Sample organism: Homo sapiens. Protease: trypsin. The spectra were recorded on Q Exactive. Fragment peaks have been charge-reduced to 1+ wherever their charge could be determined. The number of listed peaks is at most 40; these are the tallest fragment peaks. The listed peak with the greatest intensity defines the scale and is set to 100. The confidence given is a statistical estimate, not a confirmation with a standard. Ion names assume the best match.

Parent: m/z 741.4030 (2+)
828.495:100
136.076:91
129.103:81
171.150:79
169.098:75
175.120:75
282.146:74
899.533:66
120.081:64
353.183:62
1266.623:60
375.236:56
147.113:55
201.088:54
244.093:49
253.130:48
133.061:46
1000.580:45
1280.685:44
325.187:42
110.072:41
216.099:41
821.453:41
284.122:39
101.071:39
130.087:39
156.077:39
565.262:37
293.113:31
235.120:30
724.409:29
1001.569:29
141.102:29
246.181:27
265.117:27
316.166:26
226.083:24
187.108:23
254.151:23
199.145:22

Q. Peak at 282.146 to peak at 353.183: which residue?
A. The spacing comes out at 71.037. That corresponds to alanine (A), residue mass 71.037.

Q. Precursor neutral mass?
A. That works out to 1480.791 Da: (m/z − 1.00728) × 2.

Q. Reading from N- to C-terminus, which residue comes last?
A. Arginine [R].

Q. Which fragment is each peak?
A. 175.12 [y1], 375.24 [y3], 828.50 [y8], 899.53 [y9], 1000.58 [y10], 282.15 [b3], 353.18 [b4], 265.12 [b3-17], 565.26 [b6-18], 254.15 [a3], 325.19 [a4], 101.07 [Imm-Q]

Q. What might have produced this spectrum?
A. {"[Gln->pyro-Glu]-QGLAETASPVAVSLR": 0.99}

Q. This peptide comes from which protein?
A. Pericentriolar material 1 protein (PCM1, Q15154), residues 854 to 868.

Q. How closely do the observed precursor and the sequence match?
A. Compared with the calculated m/z (741.4016), the error amounts to +1.9 ppm.